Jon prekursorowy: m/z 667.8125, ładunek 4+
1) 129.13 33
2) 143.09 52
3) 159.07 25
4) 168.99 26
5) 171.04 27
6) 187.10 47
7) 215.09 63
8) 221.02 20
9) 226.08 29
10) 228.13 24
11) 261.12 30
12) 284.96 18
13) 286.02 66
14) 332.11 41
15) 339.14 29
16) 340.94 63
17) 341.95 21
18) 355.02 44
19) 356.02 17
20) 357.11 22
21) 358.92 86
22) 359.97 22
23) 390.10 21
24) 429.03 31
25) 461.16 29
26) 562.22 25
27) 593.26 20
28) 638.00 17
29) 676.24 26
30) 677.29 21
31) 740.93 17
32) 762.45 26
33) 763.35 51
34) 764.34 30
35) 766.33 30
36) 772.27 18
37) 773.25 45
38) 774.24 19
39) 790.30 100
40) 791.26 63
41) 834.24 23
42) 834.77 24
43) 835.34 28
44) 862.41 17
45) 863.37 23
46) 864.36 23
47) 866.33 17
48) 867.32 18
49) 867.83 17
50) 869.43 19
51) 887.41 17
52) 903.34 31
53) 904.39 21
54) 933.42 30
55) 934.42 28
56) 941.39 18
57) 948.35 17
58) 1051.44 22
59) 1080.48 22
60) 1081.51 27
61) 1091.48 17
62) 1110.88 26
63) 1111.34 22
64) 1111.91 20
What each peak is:
261.12 → y2
332.11 → y3
790.30 → y13++
215.09 → b2
286.02 → b3
933.42 → b16++
129.13 → y1-H2O
593.26 → b11-H2O++
187.10 → a2
159.07 → immonium W
Rank 1: VDAVASM[+15.9949]VYHNYMRPDGEWVANK - 50%; or VDAVASMVYHNYM[+15.9949]RPDGEWVANK - 40%
Source protein: 1,4-alpha-glucan branching enzyme GlgB (glgB, Q114I1) | Protein positions: 430-452 | Precursor neutral mass: 2667.221 Da

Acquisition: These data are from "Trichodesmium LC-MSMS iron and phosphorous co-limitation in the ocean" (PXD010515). The sample was obtained from Trichodesmium erythraeum IMS101. The sample: strain: IMS101. The peptides result from digestion with trypsin. What were the spectra measured on? Orbitrap Fusion. MS2 resolution: low (0.5 m/z tolerance).